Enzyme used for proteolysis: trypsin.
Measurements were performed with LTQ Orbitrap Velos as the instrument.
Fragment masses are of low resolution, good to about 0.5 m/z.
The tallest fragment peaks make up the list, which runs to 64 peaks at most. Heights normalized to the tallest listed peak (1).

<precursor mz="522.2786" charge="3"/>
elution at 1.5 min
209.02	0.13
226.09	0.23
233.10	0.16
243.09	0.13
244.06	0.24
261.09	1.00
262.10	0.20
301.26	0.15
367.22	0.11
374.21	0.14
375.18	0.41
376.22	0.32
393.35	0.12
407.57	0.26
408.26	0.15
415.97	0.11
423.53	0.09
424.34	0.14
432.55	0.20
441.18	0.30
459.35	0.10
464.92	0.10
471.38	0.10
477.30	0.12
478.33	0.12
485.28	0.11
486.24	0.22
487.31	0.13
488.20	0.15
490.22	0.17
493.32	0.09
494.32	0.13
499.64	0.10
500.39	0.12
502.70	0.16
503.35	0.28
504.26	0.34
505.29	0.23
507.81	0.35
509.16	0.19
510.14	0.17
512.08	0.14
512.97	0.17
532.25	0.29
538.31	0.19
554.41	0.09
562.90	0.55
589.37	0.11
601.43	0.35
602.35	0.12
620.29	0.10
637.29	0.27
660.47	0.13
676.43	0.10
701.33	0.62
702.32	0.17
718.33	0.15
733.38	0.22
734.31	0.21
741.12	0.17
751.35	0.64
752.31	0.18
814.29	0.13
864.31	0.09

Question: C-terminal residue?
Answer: Lysine, K.

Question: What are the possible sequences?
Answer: VDLLPYLNFDVEK, very strong, 99%

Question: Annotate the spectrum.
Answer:
y3	375.18
y4	490.22
y5	637.29
y6	751.35
y9++	562.90
y12++	733.38
b4	441.18
b5	538.31
b6	701.33
b8++	464.92
y5-NH3	620.29
b6 iso1	702.32
y6 iso1	752.31

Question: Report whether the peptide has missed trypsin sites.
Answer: None.

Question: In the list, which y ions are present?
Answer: y3, y4, y5, y6, y9 and y12.

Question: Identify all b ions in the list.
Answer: b4, b5, b6 and b8.

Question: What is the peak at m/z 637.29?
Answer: m/z 637.29 represents y5, namely the last 5 residues (FDVEK), charge 1+.